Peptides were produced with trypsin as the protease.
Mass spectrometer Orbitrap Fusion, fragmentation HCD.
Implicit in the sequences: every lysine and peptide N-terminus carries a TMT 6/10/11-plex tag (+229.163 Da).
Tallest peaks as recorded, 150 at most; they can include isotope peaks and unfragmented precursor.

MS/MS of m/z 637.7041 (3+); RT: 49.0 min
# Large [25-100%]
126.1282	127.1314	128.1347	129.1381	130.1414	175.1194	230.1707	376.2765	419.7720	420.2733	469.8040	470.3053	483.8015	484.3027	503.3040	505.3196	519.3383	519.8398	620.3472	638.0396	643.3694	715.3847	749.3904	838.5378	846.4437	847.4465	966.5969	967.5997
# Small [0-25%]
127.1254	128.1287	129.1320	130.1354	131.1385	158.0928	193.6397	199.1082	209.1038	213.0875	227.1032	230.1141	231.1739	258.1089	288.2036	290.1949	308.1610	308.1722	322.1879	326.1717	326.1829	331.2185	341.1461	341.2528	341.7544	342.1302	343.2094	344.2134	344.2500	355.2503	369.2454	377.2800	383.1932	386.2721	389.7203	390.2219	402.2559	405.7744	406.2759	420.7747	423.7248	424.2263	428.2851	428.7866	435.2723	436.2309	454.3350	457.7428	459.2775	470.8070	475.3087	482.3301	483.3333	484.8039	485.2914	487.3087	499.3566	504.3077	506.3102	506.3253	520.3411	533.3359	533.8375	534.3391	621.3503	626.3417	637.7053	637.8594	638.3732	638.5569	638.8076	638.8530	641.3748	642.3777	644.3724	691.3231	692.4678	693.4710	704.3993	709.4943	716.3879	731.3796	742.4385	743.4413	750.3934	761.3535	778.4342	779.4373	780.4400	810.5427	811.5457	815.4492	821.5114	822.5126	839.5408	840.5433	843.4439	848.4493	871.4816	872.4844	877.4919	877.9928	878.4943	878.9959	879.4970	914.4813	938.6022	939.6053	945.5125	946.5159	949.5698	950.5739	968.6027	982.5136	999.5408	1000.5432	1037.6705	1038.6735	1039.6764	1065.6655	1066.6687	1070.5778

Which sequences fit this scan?
RIPLEQVPEDEK 99%

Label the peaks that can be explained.
126.1282: reporter, 127.1254: reporter, 127.1314: reporter, 128.1287: reporter, 128.1347: reporter, 129.1320: reporter, 129.1381: reporter, 130.1354: reporter, 130.1414: reporter, 131.1385: reporter, 193.6397: b1^2+, 230.1707: whole tag, 231.1739: whole tag 13C, 290.1949: b3-NH3^2+, 308.1610: internal-VPE-H2O, 326.1717: internal-VPE, 342.1302: internal-PED, 355.2503: b4^2+, 376.2765: y1, 377.2800: y1 13C, 386.2721: b1, 419.7720: b5^2+, 420.2733: b5^2+ 13C, 420.7747: b5^2+ 13C2, 423.7248: y5^2+, 424.2263: y5^2+ 13C, 482.3301: b2-NH3, 483.3333: b2-NH3 13C, 483.8015: b6^2+, 484.3027: b6^2+ 13C, 484.8039: b6^2+ 13C2, 487.3087: y2-H2O, 499.3566: b2, 505.3196: y2, 506.3253: y2 13C, 533.3359: b7^2+, 533.8375: b7^2+ 13C, 534.3391: b7^2+ 13C2, 620.3472: y3, 621.3503: y3 13C, 637.7053: precursor^3+, 692.4678: b4-NH3, 693.4710: b4-NH3 13C, 709.4943: b4, 731.3796: y4-H2O, 749.3904: y4, 750.3934: y4 13C, 810.5427: a5, 811.5457: a5 13C, 821.5114: b5-NH3, 822.5126: b5-NH3 13C, 838.5378: b5, 839.5408: b5 13C, 840.5433: b5 13C2, 846.4437: y5, 847.4465: y5 13C, 848.4493: y5 13C2, 938.6022: a6, 939.6053: a6 13C, 945.5125: y6, 946.5159: y6 13C, 949.5698: b6-NH3, 950.5739: b6-NH3 13C, 966.5969: b6, 967.5997: b6 13C, 968.6027: b6 13C2, 1037.6705: a7, 1038.6735: a7 13C, 1039.6764: a7 13C2, 1065.6655: b7, 1066.6687: b7 13C

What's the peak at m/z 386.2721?
The peak at m/z 386.2721 is b1: the first residue (R), charge 1+.

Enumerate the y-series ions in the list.
y1, y2, y3, y4, y5 and y6.

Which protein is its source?
1-Acylglycerol-3-phosphate O-acyltransferase 3, isoform E (Agpat3, D5AEK7), residues 272 to 283.

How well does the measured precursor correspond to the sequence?
Against the calculated m/z of 637.7032, the error is +1.4 ppm.